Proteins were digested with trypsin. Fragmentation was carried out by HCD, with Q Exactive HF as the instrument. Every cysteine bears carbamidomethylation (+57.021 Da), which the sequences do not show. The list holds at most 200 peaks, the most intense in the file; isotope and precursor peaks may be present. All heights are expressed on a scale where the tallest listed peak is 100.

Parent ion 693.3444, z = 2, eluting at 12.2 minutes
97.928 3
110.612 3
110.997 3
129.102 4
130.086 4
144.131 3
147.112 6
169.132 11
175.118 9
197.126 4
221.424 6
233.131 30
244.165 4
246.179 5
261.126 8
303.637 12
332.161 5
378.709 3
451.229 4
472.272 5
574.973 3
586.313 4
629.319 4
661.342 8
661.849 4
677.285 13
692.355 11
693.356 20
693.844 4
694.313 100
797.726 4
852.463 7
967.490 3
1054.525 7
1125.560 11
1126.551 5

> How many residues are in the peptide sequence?
It contains 12 residues.

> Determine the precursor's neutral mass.
The value is 1384.674 Da, the product of (m/z − 1.00728) and 2.

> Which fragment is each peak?
147.112 → y1 +K
246.179 → y2 +V
472.272 → y4 +PE
852.463 → y7 +SHR
967.490 → y8 +D
1054.525 → y9 +S
1125.560 → y10 +A
261.126 → b2 +M[+15.9949]I
332.161 → b3 +A
129.102 → y1-H2O
130.086 → y1-NH3
197.126 → b2-CH4SO
694.313 → b7-CH4SO
233.131 → a2
661.342 → precursor-CH4SO^2
661.849 → precursor-CH4SO^2+i

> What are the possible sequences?
1. M[+15.9949]IASDSHRPEVK, secure, 99%

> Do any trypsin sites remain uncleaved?
None present.